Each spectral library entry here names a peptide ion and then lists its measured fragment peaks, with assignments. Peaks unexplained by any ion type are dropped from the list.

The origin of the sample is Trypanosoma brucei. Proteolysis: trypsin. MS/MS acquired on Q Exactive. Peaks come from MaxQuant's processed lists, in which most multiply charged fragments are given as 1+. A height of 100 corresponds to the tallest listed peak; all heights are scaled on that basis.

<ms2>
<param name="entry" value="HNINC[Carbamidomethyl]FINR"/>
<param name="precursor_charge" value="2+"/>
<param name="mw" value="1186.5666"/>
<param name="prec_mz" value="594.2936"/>
<mz>110.0718 112.0873 120.0813 158.0932 175.1194 224.1146 235.0828 252.1098 272.1375 289.1617 347.1837 365.1940 549.3189</mz>
<intensity>100 3 7 2 18 4 10 35 3 5 8 4 3</intensity>
<annotation>"immonium H" "immonium R-NH3" "immonium F" "y1-NH3" "y1" "a2" "b2-NH3" "b2" "y2-NH3" "y2" "b3-H2O" "b3" "y4"</annotation>
</ms2>
Match confidence: 0.90